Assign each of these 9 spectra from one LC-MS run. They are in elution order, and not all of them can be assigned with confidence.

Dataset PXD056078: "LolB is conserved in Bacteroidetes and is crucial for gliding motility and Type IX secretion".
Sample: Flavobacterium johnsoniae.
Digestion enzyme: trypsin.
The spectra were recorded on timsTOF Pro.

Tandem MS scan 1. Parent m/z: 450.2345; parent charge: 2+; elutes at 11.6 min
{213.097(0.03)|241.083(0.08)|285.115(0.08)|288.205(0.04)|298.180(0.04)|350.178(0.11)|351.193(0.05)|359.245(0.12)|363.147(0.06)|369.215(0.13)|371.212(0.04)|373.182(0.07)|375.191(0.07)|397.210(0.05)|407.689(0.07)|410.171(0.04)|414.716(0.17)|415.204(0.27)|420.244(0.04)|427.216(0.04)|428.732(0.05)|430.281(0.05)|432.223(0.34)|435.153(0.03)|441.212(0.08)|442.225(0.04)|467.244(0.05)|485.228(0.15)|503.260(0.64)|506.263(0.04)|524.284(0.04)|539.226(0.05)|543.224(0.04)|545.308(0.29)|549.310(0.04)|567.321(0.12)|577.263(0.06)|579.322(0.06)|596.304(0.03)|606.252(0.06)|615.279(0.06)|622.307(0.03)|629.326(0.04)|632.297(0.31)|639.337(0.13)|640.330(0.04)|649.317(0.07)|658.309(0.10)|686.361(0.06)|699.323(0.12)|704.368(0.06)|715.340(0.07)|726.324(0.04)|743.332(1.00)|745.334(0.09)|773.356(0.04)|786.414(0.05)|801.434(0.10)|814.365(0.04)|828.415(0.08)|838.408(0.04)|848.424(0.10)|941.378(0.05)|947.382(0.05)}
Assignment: ALT[Dehydrated]EAGAER 90%
Elemental formula: C37H62N12O14
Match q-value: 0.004
Protein match: Signal peptidase I (SAMN05444388_103189, A0A1M5KRY5)
Position in protein: 328-336
Fragment assignments: y5 at 503.260, y4 at 432.223, y6 at 632.297, y8^2+ at 414.716, a4 at 369.215, y8 at 828.415, y7 at 715.340, y6-NH3 at 615.279, b4 at 397.210, b7 at 596.304

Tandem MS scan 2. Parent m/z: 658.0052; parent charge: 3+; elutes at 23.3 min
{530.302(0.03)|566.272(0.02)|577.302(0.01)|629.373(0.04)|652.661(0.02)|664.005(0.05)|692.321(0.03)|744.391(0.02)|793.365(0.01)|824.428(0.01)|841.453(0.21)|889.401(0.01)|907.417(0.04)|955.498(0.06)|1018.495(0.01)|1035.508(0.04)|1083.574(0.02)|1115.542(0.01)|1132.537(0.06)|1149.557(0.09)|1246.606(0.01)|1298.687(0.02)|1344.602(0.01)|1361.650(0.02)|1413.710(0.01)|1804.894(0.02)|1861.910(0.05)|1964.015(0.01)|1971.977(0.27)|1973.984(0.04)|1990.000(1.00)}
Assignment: not identified

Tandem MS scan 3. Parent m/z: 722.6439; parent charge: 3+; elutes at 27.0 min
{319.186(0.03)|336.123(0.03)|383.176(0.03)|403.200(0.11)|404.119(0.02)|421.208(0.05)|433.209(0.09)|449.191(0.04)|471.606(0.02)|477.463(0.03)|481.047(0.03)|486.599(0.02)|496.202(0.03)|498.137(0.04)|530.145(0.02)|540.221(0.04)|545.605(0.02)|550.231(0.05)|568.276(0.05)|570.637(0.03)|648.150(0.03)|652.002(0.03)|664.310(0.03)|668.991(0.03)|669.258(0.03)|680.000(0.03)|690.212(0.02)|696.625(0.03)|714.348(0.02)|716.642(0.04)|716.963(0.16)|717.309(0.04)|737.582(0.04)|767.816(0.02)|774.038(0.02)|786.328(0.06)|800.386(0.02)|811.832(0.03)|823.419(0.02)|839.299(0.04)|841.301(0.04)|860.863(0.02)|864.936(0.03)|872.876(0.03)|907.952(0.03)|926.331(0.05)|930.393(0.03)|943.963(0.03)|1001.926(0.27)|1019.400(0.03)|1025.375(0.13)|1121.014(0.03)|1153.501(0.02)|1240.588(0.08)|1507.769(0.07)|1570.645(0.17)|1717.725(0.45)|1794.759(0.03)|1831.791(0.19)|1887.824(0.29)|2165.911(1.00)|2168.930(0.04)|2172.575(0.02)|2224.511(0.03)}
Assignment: YN[Deamidated]GLFSTNDKVSC[Carbamidomethyl]EQC[Carbamidomethyl]DK 98%
Elemental formula: C89H136N24O35S2
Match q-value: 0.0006
Fragment assignments: parent at 2165.911, y14 at 1717.725, y16 at 1887.824, y17^2+ at 1001.926, y13 at 1570.645, parent-NH3^3+ at 716.963, int. N[Deamidated]GLF at 433.209, b11 at 1240.588, y4 at 550.231, y7 at 926.331, parent-H2O^3+ at 716.642, y6 at 839.299, b3 at 336.123, b12^2+ at 664.310, b15^2+ at 872.876, y9 at 1153.501

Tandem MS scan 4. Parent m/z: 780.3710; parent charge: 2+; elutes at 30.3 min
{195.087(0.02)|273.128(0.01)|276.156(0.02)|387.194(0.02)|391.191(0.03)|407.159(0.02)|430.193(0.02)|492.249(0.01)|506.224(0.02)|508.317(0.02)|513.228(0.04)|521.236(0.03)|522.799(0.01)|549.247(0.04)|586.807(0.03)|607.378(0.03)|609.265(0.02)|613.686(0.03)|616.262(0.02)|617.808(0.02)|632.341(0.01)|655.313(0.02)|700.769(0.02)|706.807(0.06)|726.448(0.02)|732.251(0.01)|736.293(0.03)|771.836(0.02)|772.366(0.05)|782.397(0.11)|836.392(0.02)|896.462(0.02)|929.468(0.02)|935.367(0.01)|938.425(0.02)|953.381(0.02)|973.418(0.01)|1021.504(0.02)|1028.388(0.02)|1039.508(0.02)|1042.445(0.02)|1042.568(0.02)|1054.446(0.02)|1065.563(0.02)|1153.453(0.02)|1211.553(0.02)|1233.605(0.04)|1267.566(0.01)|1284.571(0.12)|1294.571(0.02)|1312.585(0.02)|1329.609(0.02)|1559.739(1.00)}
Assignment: FKDMSNDDVFITK 75%; another sequence or form 25%
Fragment assignments: parent at 1559.739, y11 at 1284.571, b3 at 391.191, y5 at 607.378, b11-H2O at 1294.571, b11 at 1312.585, y4 at 508.317, b8 at 953.381, b5 at 609.265, b8-H2O at 935.367, y11-NH3 at 1267.566

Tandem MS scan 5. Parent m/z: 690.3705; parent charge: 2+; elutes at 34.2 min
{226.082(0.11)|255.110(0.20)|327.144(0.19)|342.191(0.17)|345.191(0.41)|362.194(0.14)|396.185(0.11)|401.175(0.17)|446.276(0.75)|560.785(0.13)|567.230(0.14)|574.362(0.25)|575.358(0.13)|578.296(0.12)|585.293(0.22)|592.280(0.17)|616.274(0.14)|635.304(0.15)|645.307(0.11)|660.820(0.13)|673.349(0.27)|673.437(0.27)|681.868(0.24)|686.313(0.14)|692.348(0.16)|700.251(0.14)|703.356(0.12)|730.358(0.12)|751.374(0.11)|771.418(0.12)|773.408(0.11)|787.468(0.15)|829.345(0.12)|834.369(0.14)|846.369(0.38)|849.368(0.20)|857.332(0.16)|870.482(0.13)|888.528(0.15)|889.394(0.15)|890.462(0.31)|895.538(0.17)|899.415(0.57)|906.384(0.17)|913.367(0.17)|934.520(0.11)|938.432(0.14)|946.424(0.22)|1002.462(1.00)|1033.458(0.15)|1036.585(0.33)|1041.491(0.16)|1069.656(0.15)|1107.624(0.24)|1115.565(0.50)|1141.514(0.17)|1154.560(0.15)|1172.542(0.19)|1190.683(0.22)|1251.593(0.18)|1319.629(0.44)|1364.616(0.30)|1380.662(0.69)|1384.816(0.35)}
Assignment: GNTAFTNVNVLTK with an M+1 precursor 65%; another sequence or form 35%
Fragment assignments: y6 at 673.437, y5 at 574.362, b3-H2O at 255.110, b6 at 592.280, y7 at 787.468, y8 at 888.528

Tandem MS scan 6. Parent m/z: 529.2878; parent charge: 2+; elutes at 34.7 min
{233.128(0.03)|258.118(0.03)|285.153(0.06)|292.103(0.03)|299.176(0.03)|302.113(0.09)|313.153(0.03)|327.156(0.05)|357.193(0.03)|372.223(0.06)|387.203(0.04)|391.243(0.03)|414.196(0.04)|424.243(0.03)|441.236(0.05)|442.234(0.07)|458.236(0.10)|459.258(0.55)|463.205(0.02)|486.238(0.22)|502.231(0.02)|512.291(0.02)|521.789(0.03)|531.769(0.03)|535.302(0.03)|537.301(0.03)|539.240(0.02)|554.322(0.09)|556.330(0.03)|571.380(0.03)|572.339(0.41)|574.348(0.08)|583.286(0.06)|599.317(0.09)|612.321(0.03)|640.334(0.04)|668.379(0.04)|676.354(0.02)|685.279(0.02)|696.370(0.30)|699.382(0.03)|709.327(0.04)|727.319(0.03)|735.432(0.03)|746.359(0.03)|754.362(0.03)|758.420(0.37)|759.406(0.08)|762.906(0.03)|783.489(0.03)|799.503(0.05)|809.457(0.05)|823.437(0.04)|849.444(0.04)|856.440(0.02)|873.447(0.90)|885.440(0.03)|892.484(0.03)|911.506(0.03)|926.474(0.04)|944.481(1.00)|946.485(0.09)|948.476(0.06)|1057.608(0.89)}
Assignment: IADWLSAT[Dehydrated]AK 80%; IADWLS[Dehydrated]ATAK 5%; another sequence or form 15%
Protein match: SusC-like TonB-dependent receptor (Fjoh_0403, A5FMY7)
Position in protein: 511-520
Fragment assignments (top candidate): y9 at 944.481, y8 at 873.447, y5 at 459.258, y6 at 572.339, y7 at 758.420, b4 at 486.238, a4 at 458.236, b5 at 599.317, int. DW at 302.113, y6-H2O at 554.322, y5-NH3 at 442.234, y4 at 372.223, y9-H2O at 926.474, int. WLS at 387.203, int. SAT[Dehydrated]A at 313.153, int. DWLS at 502.231

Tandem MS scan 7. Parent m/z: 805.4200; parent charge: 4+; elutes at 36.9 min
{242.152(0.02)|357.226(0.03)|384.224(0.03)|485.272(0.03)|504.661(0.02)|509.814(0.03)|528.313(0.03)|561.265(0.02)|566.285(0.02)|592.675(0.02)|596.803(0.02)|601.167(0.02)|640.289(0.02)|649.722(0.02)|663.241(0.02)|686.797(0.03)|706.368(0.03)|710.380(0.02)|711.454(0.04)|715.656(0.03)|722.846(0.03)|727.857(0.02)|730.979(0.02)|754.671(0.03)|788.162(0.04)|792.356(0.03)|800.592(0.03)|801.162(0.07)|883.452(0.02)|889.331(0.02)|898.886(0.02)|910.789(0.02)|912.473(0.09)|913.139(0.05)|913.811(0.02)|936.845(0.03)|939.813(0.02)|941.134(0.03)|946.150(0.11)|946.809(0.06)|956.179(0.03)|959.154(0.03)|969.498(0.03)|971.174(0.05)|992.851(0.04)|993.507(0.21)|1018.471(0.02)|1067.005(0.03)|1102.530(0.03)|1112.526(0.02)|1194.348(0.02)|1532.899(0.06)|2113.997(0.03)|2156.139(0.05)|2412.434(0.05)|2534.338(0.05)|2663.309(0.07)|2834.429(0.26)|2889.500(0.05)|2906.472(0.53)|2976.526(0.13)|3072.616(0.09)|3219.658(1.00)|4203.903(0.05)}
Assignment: AGLAATAESYKQ[Deamidated]HNQDLINSSKDLTVLTTK 35%; AGLAATAESYKQHN[Deamidated]QDLINSSKDLTVLTTK 30%; AGLAATAESYKQHNQ[Deamidated]DLINSSKDLTVLTTK 10%; AGLAATAESYKQHNQDLINSSKDLTVLTTK with an M+1 precursor 5%; another sequence or form 20%
Fragment assignments (top candidate): y26 at 2906.472, y28-H2O at 3072.616, y23 at 2663.309, parent-NH3^4+ at 801.162, y14 at 1532.899, y22 at 2534.338, y19 at 2156.139, y26-NH3 at 2889.500, b20 at 2113.997, b6 at 485.272, b5 at 384.224, y26^3+ at 969.498, y9^2+ at 509.814, b12^2+ at 596.803, b3 at 242.152, y16^3+ at 592.675

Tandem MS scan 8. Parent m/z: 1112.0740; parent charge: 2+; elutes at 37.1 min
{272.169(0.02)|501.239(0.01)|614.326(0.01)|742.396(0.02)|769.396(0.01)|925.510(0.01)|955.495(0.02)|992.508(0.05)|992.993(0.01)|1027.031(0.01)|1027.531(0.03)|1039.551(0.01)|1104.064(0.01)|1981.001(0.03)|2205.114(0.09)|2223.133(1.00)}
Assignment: GIAPLTTDGVNASAGGVQINDPR 90%
Elemental formula: C93H155N29O34
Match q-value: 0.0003
Protein match: Starch-binding associating with outer membrane (SAMN05444388_102377, A0A1M5J402)
Position in protein: 438-460
Fragment assignments: parent at 2223.133, y21^2+ isotope at 1027.531, y2 at 272.169, y9 at 955.495, y6 at 742.396, b8 at 769.396, y4 at 501.239, y21^2+ at 1027.031, y5 at 614.326, b11 at 1039.551, b10 at 925.510

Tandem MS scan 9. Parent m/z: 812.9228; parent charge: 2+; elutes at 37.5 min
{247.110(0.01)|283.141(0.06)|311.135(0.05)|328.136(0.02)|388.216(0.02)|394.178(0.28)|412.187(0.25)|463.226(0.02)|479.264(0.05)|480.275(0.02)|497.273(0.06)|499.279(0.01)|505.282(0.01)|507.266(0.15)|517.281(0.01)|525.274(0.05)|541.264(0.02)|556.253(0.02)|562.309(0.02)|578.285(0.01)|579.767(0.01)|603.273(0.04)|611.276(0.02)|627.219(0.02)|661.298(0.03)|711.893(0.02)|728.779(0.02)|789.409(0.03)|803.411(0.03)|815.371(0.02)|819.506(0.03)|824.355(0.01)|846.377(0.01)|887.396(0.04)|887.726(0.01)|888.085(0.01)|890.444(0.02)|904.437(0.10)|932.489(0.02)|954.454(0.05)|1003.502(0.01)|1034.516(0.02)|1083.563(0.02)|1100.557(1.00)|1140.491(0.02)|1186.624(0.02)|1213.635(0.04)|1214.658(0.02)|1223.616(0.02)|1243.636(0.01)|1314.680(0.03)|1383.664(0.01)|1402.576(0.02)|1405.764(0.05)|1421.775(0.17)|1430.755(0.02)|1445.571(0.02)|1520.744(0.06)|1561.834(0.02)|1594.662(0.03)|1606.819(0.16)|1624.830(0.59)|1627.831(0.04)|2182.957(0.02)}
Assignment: FYTIPVN[Deamidated]GGNATEIK 80%; another sequence or form 20%
Fragment assignments: y11 at 1100.557, parent at 1624.830, b3-H2O at 394.178, b3 at 412.187, b4-H2O at 507.266, y9 at 904.437, a2 at 283.141, a4 at 497.273, b2 at 311.135, b4 at 525.274, y12 at 1213.635, y13 at 1314.680, y8 at 789.409, y10 at 1003.502